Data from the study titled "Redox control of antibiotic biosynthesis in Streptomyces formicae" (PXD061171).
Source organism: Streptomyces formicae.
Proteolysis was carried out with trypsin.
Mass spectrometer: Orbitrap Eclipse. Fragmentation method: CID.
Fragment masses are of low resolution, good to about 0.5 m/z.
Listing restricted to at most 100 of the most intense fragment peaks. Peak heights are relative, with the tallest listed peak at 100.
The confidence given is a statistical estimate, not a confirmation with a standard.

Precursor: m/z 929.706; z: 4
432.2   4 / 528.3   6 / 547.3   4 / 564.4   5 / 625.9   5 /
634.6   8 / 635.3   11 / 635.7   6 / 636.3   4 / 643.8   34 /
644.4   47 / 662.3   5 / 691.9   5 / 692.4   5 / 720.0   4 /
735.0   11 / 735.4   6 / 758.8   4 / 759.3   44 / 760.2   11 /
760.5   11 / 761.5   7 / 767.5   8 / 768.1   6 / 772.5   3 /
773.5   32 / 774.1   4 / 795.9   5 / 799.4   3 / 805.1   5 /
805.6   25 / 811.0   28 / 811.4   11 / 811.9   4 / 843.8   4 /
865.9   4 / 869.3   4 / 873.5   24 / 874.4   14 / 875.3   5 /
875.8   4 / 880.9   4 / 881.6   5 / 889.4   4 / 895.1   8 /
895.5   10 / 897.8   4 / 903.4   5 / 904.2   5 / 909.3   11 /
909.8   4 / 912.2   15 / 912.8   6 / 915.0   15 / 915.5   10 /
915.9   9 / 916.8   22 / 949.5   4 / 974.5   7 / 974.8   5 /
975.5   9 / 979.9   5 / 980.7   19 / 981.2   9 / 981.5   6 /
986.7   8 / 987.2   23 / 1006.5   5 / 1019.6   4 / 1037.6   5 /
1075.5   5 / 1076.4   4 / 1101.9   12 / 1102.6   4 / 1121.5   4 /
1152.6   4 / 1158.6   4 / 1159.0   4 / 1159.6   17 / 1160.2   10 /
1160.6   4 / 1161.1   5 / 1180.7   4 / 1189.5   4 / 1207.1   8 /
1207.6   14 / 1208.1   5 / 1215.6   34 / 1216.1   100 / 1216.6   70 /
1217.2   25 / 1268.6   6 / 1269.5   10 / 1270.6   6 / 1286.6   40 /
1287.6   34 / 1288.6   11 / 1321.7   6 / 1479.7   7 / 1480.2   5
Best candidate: VAHLLQAC(+57.02)IDEFK(+304.21)ENEDLPNTTNPDDWAR - confident
Modified residues: carbamidomethylation on C8 and a TMTpro tag on K13
Elemental formula: C155[13C]7H248N42[15N]2O54S
Calculated monoisotopic mass: 3714.7909 Da
Bonds covered: 14 of 28
Protein match: AAA ATPase forming ring-shaped complexes (arc, A0A291Q4L0)
Location: 522-550
Protein's organism: Streptomyces formicae
Peak assignments: 759.3 is y6; 1286.6 is y11; 1287.6 is y11 isotope; 643.8 is y11^2; 1215.6 is b18^2; 811.0 is b18^3; 873.5 is y7; 1159.6 is b17^2; 915.0 is b21^3; 874.4 is y7 isotope; 1101.9 is b16^2; 735.0 is b16^3; 760.2 is y6 isotope; 915.5 is b13^2; 1269.5 is y11-NH3; 1160.2 is y17^2; 986.7 is b23^3; 974.5 is y8; 1270.6 is y11-NH3 isotope; 1268.6 is y11-H2O; 1006.5 is b9; 1075.5 is y9; 432.2 is y3; 1189.5 is y10; 1121.5 is b10; 547.3 is y4